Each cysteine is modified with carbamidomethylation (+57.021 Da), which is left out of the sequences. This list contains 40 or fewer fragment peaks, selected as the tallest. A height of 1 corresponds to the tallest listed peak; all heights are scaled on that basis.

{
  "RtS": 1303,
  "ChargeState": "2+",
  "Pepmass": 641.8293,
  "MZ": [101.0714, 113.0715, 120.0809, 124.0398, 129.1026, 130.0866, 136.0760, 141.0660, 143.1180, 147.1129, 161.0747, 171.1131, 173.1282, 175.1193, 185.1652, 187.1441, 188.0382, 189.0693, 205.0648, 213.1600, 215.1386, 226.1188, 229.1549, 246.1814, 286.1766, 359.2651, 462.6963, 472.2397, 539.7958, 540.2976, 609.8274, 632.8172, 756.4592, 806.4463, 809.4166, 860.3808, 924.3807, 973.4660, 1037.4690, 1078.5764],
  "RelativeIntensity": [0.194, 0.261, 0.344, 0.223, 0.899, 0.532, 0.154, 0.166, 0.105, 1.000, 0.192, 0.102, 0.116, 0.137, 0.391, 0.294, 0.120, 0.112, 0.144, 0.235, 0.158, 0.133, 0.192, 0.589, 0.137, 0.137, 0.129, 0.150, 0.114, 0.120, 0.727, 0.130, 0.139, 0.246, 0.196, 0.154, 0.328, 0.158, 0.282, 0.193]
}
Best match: GM[Oxidation]GSKDNFALVK [90%]
Formula: C55H91N15O18S
Error: +4.1 ppm
Explained intensity: 70%
Cleavages seen: 5 of 11
Precursor neutral mass: 1281.644 Da
Stretches of unproven order: G1-M2, G3-K5, D6-A9
Marked peaks:
147.11	y1
246.18	y2
359.27	y3
806.45	y7
1078.58	y10
539.80	y10^2+
205.06	b2
924.38	b9
462.70	b9^2+
1037.47	b10
129.10	y1-H2O
130.09	y1-NH3
229.15	y2-NH3
141.07	b2-CH4SO
973.47	b10-CH4SO
609.83	parent-CH4SO^2+
632.82	parent-H2O^2+
185.17	internal-LV-CO
213.16	internal-LV
120.08	imm. F
540.30	y10^2+ M+1

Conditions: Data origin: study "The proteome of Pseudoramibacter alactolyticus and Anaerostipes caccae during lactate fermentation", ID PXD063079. Species in the dataset: Anaerostipes caccae and Pseudoramibacter alactolyticus. Mid-exponential cell pellets lysed by bead beating in deoxycholate/B-PER, TCA precipitation, reduction/alkylation, trypsin digestion, C18 tip cleanup; label-free nanoLC-MS/MS on Q Exactive, C18, positive mode, Top10 DDA. Experimental condition: material: cells; time: mid-exponential phase. Digested with trypsin. Note that the data were acquired on Q Exactive with HCD fragmentation.